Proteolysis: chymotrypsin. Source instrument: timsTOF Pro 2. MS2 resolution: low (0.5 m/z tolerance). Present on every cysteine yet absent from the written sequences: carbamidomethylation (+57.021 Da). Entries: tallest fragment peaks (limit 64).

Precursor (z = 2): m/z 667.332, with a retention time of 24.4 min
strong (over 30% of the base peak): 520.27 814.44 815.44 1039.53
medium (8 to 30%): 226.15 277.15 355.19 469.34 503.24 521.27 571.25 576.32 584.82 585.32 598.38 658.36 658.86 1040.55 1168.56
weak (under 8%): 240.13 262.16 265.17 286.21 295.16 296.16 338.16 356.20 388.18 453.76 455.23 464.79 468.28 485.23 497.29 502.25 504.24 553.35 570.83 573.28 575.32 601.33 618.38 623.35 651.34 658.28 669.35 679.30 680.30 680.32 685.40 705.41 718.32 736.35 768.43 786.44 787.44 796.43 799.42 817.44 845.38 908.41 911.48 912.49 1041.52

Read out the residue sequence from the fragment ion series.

The precursor's neutral mass is 1332.649 Da, given m/z 667.332 and charge 2+.

Take water plus a proton (19.018) as the start and read the y series from the C-terminus:
y2 295.16: +276.14 = a mass that would fit E + F, or E + M(+15.99), or L/I + Y
y4 520.27: +225.11 = a mass that would fit K/Q + P
y6 736.35: +216.08 = a mass that would fit D + T, or E + S
From: last y ion; to: whole peptide (MH+); difference: 597.31 = a gap, not read here

With a proton (1.007) as the starting point, the b ladder from the N-terminus reads:
b? 356.20: +355.19 = a gap, not read here
b? 469.34: +113.14 = L/I
b? 598.38: +129.04 = E
b? 685.40: +87.02 = S
b? 814.44: +129.04 = E
b? 911.48: +97.04 = P
b? 1039.53: +128.05 = K/Q
b? 1168.56: +129.03 = E
The gap from the last b ion to the whole peptide (MH+, less water) is 147.09, which corresponds to F

Putting the steps together: [355.19 Da]LESEP(K/Q)EF. This is not a full sequence. L = Leu or Ile.

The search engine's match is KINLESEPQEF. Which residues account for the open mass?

KIN accounts for the 355.19 gap (calc. 355.222).
Peptide mass: 1332.656 Da (calculated).

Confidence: 99%
Annotation:
| m/z | ion |
|---|---|
| 277.15 | y2-H2O |
| 295.16 | y2 |
| 338.16 | b3-H2O |
| 356.20 | b3 |
| 469.34 | b4 |
| 502.25 | y4-H2O |
| 503.24 | y4-NH3 |
| 520.27 | y4 |
| 521.27 | y4 13C |
| 584.82 | b10++ |
| 598.38 | b5 |
| 658.36 | precursor-H2O++ |
| 685.40 | b6 |
| 718.32 | y6-H2O |
| 736.35 | y6 |
| 786.44 | a7 |
| 796.43 | b7-H2O |
| 814.44 | b7 |
| 815.44 | b7 13C |
| 911.48 | b8 |
| 1039.53 | b9 |
| 1040.55 | b9 13C |
| 1168.56 | b10 |